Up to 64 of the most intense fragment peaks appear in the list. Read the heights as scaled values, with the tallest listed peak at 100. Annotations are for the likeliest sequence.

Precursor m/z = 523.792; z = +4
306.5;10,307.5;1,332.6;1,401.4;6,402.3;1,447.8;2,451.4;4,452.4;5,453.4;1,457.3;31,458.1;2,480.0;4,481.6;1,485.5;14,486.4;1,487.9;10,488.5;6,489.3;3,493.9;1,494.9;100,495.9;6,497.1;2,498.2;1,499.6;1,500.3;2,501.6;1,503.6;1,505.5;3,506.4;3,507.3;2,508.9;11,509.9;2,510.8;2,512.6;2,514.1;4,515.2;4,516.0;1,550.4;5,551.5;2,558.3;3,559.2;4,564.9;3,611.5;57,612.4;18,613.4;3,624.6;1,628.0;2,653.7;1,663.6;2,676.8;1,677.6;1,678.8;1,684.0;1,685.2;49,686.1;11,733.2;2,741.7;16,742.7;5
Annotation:
401.4	y3 +PER
611.5	y5 +PI
306.5	y5²⁺
514.1	b8²⁺
685.2	b11²⁺ +NNN
457.3	b11³⁺
741.7	b12²⁺ +L
494.9	b12³⁺
402.3	y3 isotope
612.4	y5 isotope
Matches:
1. KWVPYRVPNNNLPIPER [0.80]
Precursor neutral mass: 2091.139 Da

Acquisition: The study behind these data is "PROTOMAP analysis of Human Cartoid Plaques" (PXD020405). Sample: Homo sapiens. The sample: material: carotid atherosclerotic plaque tissue; clinical group: carotid atherosclerosis; method: SDS-PAGE in-gel tryptic digest, label-free LC-MS/MS; fraction: gel band 4. The enzyme used for digestion was trypsin. Fragmentation by CID. MS2 resolution: low (0.5 m/z tolerance).